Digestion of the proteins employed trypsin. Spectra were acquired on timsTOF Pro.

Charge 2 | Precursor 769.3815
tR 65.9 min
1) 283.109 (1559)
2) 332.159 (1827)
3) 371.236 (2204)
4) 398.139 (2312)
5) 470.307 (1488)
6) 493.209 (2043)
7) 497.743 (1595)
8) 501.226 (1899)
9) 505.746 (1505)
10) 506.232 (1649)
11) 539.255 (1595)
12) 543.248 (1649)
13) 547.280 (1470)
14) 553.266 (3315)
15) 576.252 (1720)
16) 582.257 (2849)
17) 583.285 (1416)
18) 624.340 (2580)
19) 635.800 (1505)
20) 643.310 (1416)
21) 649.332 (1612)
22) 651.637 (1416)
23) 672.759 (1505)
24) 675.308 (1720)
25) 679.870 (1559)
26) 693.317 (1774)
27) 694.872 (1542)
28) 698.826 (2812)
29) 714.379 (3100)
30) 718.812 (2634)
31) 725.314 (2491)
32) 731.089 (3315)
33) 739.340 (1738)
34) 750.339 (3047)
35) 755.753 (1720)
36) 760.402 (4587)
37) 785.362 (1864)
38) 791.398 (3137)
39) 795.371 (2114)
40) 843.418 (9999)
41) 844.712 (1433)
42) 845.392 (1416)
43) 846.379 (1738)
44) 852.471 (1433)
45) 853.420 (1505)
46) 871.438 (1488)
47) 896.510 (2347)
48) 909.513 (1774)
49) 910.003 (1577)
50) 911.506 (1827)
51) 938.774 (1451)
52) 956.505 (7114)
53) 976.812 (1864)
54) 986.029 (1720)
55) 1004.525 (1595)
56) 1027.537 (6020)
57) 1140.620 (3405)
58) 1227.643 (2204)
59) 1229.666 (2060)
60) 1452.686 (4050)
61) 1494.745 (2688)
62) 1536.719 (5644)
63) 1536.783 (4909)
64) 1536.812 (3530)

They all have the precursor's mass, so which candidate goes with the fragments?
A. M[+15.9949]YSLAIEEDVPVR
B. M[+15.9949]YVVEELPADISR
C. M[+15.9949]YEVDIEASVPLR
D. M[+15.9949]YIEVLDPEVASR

A.

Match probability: 0.99
Annotated peaks: {"371.236": "y3", "470.307": "y4", "714.379": "y6", "843.418": "y7", "956.505": "y8", "1027.537": "y9", "1140.620": "y10", "1227.643": "y11", "398.139": "b3", "582.257": "b5", "493.209": "b4-H2O", "283.109": "a2"}